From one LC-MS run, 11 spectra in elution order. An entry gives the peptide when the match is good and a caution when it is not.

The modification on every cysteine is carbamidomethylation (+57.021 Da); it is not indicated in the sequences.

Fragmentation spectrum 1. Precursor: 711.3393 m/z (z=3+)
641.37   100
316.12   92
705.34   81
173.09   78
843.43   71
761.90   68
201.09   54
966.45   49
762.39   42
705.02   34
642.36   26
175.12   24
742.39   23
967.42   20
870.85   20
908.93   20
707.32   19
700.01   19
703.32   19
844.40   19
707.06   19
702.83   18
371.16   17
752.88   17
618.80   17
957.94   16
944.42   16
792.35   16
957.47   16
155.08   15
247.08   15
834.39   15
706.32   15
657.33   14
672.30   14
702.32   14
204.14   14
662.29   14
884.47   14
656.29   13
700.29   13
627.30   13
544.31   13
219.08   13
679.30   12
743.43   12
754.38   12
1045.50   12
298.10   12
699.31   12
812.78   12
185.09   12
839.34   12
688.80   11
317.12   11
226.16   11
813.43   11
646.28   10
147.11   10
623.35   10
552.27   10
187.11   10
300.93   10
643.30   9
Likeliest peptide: AEDMYSAQSHQAATPPKDGK 90%
Elemental formula: C89H138N26O33S
Calculated monoisotopic mass: 2130.9640 Da
Bonds covered: 9 of 19
Source protein: G-protein coupled receptor family C group 5 member C (GPRC5C, Q9NQ84)
Order not fixed by the main ion series: A1-E2, S6-Q11, A12-T14, P16-D18
Annotated peaks:
147.11,y1
204.14,y2
544.31,y5
641.37,y6
884.47,y9
761.90,y15++
843.43,y16++
908.93,y17++
966.45,y18++
201.09,b2
316.12,b3
187.11,y2-NH3
623.35,y6-H2O
752.88,y15-H2O++
957.47,y18-H2O++
957.94,y18-NH3++
298.10,b3-H2O
173.09,a2
705.34,precursor-H2O+++
219.08,internal-DM-CO
247.08,internal-DM

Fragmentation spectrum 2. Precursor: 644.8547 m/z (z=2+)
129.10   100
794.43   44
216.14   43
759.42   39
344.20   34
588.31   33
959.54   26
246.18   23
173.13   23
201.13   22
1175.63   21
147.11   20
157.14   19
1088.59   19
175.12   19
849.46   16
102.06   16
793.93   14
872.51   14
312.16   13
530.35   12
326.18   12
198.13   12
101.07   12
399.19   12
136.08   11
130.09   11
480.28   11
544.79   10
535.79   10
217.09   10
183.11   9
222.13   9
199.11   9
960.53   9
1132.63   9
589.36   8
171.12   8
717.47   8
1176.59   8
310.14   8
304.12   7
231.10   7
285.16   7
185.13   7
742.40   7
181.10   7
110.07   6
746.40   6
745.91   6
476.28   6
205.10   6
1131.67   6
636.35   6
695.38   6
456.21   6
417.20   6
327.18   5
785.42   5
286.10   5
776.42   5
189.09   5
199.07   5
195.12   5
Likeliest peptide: TVTDIQGGDVRK 90%
Elemental formula: C53H93N17O20
Calculated monoisotopic mass: 1287.6783 Da
Bonds covered: 4 of 11
Source protein: Xin actin-binding repeat-containing protein 2 (XIRP2, A4UGR9)
Order not fixed by the main ion series: T1-V2, T3-D4, Q6-R11
Annotated peaks:
147.11,y1
759.42,y7
872.51,y8
1088.59,y10
544.79,y10++
201.13,b2
417.20,b4
129.10,y1-H2O
130.09,y1-NH3
742.40,y7-NH3
535.79,y10-H2O++
183.11,b2-H2O
399.19,b4-H2O
173.13,a2
636.35,precursor-NH3++
101.07,imm. Q

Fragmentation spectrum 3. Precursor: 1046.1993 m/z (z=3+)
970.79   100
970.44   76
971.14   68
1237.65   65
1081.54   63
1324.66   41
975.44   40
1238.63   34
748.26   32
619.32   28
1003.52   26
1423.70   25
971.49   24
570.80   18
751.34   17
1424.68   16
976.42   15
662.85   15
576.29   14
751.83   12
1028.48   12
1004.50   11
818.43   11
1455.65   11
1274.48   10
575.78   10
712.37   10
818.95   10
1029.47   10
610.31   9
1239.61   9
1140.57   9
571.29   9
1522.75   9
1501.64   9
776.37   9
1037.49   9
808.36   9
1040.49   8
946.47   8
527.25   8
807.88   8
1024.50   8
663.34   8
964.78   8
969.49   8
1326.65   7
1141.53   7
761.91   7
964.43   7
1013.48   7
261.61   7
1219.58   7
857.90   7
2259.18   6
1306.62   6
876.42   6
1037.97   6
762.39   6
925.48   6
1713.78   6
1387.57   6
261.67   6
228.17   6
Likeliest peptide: VKPSNSSCDPGASVDIVVSPHGGLTVSAQDR 90%
Elemental formula: C130H214N40O48S
Calculated monoisotopic mass: 3135.5255 Da
Bonds covered: 11 of 30
Source protein: Motile sperm domain-containing protein 2 (MOSPD2, Q8NHP6)
Order not fixed by the main ion series: V1-K2, P3-D9, P10-S13, V14-D15, G22-V26, S27-R31
Annotated peaks:
576.29,y5
1003.52,y10
1140.57,y11
570.80,y11++
1237.65,y12
619.32,y12++
1324.66,y13
662.85,y13++
712.37,y14++
761.91,y15++
818.43,y16++
925.48,y18++
1081.54,y22++
228.17,b2
975.44,b9
1501.64,b15
751.34,b15++
807.88,b16++
610.31,y12-H2O++
2259.18,y23-H2O
1040.49,precursor-NH3+++
527.25,internal-PGASVD

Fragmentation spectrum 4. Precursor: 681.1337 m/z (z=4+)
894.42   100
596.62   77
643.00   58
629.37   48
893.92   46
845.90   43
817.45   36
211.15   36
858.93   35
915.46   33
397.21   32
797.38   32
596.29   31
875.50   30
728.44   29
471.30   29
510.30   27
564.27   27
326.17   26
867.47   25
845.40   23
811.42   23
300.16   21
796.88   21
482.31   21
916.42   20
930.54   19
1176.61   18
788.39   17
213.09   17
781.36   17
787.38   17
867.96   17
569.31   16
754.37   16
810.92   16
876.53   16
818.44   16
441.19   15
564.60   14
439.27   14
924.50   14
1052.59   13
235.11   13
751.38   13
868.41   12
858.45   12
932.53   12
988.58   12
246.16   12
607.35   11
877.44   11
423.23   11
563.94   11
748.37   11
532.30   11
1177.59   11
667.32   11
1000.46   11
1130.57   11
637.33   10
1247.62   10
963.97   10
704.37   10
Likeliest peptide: AMHTPKPSVGEEKDIIIFVGTPVQK 90%
Elemental formula: C123H201N31O36S
Calculated monoisotopic mass: 2720.4571 Da
Bonds covered: 8 of 24
Source protein: Proliferation marker protein Ki-67 (MKI67, P46013)
Order not fixed by the main ion series: A1-T4, P5-D14, G20-T21, P22-K25
Annotated peaks:
471.30,y4
629.37,y6
728.44,y7
875.50,y8
988.58,y9
441.19,b4
754.37,b14++
810.92,b15++
867.47,b16++
858.45,b16-H2O++
858.93,b16-NH3++
811.42,b15++ isotope

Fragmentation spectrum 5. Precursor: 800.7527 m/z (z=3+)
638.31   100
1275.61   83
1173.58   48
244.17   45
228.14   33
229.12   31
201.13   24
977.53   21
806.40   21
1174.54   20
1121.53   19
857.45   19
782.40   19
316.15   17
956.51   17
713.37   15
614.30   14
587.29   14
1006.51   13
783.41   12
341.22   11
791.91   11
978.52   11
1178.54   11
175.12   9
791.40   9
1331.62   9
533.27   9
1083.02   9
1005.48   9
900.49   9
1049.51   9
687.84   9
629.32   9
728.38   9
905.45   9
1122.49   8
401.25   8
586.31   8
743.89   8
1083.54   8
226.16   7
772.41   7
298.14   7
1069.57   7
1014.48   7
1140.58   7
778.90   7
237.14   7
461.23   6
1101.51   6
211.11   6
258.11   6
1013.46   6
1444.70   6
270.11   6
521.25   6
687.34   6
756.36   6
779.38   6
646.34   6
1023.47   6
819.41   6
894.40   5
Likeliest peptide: DDGEALPAHSGAPLLVEENGAIPK 70%; alternatively something unlisted 30%
Annotated peaks:
244.17,y2
728.38,y7
857.45,y8
956.51,y9
1069.57,y10
900.49,y18++
1331.62,b14
1444.70,b15
772.41,b16++

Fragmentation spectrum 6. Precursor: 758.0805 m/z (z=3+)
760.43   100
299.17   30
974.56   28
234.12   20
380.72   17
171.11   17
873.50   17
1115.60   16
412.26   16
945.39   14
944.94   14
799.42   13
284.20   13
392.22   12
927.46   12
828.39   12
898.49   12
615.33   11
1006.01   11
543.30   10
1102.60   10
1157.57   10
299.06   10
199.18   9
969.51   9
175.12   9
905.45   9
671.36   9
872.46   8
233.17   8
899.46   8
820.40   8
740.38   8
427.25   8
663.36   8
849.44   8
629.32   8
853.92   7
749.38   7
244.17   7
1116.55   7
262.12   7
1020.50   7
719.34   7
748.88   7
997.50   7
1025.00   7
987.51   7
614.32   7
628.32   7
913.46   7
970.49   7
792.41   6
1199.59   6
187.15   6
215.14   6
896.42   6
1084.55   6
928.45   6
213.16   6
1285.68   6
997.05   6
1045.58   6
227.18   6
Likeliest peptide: AVQLMQQVASNGATLPSALSASK 99%
Elemental formula: C96H166N28O33S
Calculated monoisotopic mass: 2271.1893 Da
Bonds covered: 15 of 22
Source protein: BAR/IMD domain-containing adapter protein 2 (BAIAP2, Q9UQB8)
Order not fixed by the main ion series: A1-V2, S10-N11, S17-L19, S20-K23
Annotated peaks:
392.22,y4
663.36,y7
760.43,y8
380.72,y8++
873.50,y9
974.56,y10
1045.58,y11
1102.60,y12
987.51,y20++
171.11,b2
299.17,b3
412.26,b4
543.30,b5
671.36,b6
799.42,b7
898.49,b8
969.51,b9
1285.68,y14-H2O
792.41,y17-H2O++

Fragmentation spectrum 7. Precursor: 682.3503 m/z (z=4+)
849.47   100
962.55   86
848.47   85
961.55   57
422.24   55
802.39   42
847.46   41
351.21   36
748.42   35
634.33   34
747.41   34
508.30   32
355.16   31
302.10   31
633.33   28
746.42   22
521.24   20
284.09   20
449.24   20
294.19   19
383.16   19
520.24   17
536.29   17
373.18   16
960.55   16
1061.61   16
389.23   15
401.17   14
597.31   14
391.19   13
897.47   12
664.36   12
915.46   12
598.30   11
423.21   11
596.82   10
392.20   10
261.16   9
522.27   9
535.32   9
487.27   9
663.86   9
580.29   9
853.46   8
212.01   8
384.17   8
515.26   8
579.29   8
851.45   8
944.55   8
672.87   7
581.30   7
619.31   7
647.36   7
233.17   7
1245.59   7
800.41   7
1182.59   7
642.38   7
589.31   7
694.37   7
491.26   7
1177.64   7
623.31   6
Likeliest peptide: FHIHLYNQDSLIACVLPYHETR 60%; alternatively something unlisted 40%
Annotated peaks:
802.39,y6
915.46,y7
1245.59,y10
623.31,y10++
491.26,y12+++
897.47,y7-H2O
449.24,y7-H2O++
Probable second peptide in the scan: EGDVLTLLESER, 2+, precursor 680.86. Ions: b3 302.10, y3 391.19, b4 401.17, y4 520.24

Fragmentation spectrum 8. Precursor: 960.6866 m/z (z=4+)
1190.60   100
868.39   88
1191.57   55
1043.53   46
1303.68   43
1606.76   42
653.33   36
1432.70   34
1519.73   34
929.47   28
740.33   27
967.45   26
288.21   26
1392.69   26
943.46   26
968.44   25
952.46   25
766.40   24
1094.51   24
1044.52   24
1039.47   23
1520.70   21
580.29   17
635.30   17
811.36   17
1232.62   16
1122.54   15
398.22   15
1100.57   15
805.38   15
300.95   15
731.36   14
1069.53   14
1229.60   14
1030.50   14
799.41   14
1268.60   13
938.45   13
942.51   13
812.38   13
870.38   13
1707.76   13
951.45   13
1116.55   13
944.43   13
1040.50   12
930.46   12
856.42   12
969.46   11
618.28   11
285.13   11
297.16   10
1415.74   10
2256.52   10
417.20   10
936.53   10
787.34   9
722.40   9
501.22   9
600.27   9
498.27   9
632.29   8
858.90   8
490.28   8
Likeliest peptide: FHIPQVAEFYGATECNCSLGNFDSQVGACGFNSR 90%
Elemental formula: C165H239N47O54S3
Calculated monoisotopic mass: 3838.6563 Da
Bonds covered: 11 of 33
Source protein: Long-chain fatty acid transport protein 4 (SLC27A4, Q6P1M0)
Order not fixed by the main ion series: F1-H2, P4-V6, A7-F9, G11-T13, E14-Q25, G30-R34
Annotated peaks:
580.29,y5
740.33,y6
811.36,y7
868.39,y8
967.45,y9
285.13,b2
398.22,b3
722.40,b6
1069.53,b9
1232.62,b10
731.36,b13++

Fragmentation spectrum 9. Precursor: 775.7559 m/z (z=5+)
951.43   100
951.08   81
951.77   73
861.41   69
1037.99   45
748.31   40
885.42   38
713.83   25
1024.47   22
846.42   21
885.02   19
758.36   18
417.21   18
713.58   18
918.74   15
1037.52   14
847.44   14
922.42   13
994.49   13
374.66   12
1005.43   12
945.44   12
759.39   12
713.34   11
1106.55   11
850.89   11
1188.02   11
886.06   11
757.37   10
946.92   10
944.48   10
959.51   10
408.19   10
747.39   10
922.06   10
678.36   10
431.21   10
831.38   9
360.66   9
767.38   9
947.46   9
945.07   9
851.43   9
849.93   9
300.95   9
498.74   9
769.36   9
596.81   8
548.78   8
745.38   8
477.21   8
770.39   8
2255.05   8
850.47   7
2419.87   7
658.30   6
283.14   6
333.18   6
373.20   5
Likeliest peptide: TGDKWCIYPTYDYTHCLCDSIEHITHSLCTK 90%
Elemental formula: C168H248N44O54S4
Calculated monoisotopic mass: 3873.6895 Da
Bonds covered: 12 of 30
Source protein: Glutamine--tRNA ligase (QARS1, P47897)
Order not fixed by the main ion series: T1-C6, T10-D12, Y13-H15, C16-L17, C18-E22, H26-L28, C29-K31
Annotated peaks:
408.19,y3
745.38,y6
846.42,y7
959.51,y8
548.78,y9++
850.89,y14++
1188.02,y19++
918.74,y22+++
951.08,y23+++
1005.43,y24+++
748.31,b6
374.66,b6++
861.41,b7
1024.47,b8
951.43,b15++

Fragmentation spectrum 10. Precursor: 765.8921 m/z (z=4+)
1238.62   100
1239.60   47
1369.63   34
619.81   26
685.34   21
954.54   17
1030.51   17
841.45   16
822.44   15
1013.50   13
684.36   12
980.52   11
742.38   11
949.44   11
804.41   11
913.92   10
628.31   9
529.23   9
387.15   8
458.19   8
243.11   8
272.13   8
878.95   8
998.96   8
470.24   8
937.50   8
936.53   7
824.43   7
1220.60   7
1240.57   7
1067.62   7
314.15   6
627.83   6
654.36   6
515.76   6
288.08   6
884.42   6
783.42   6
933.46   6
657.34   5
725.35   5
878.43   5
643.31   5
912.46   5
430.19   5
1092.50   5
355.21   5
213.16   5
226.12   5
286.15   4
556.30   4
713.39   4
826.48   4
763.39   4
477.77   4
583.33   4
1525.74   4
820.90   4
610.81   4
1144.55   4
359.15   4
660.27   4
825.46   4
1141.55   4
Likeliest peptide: HAEPAVLEAGAHALYLLCNPEFTFFSR 90%
Elemental formula: C141H206N36O39S
Calculated monoisotopic mass: 3059.4964 Da
Bonds covered: 9 of 26
Source protein: Cohesin subunit SA-3 (STAG3, Q9UJ98)
Order not fixed by the main ion series: H1-A13, Y15-L16, L17-C18, F24-R27
Annotated peaks:
556.30,y4
657.34,y5
804.41,y6
933.46,y7
1030.51,y8
515.76,y8++
1144.55,y9
627.83,b13++
684.36,b14++
822.44,b16++
1013.50,y8-NH3

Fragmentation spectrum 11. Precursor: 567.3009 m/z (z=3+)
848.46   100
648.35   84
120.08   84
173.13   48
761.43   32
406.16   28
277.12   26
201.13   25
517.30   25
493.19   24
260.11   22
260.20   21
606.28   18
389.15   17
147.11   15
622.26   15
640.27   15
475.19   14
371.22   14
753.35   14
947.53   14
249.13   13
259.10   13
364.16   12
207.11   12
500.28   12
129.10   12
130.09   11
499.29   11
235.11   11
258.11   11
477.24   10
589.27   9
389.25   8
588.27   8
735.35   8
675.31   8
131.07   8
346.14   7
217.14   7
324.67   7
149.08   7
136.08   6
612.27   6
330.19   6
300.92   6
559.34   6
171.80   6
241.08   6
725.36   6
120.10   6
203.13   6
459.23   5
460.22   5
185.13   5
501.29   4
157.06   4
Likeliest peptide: ISFEEFVSLMQELK 99%
Elemental formula: C78H122N16O24S
Calculated monoisotopic mass: 1698.8539 Da
Bonds covered: 11 of 13
Source protein: Plastin-1 (PLS1, Q14651)
Order not fixed by the main ion series: I1-S2, F3-E4
Annotated peaks:
147.11,y1
260.20,y2
389.25,y3
517.30,y4
648.35,y5
324.67,y5++
761.43,y6
848.46,y7
947.53,y8
201.13,b2
477.24,b4
606.28,b5
753.35,b6
129.10,y1-H2O
130.09,y1-NH3
371.22,y3-H2O
499.29,y4-H2O
500.28,y4-NH3
330.19,b3-H2O
459.23,b4-H2O
588.27,b5-H2O
735.35,b6-H2O
173.13,a2
725.36,a6
207.11,internal-SF-CO
235.11,internal-SF
241.08,internal-EE-H2O
249.13,internal-FE-CO
258.11,internal-QE
259.10,internal-EE
260.11,internal-MQ
277.12,internal-FE
346.14,internal-SFE-H2O
364.16,internal-SFE
389.15,internal-MQE
493.19,internal-SFEE
120.08,imm. F

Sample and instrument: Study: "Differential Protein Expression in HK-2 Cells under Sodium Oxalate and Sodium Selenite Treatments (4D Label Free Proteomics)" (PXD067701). Taxonomy: Homo sapiens. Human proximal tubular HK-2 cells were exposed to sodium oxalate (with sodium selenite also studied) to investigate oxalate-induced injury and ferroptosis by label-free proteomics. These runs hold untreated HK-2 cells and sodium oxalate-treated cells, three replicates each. Protease used: trypsin. Acquisition: HCD on Q Exactive.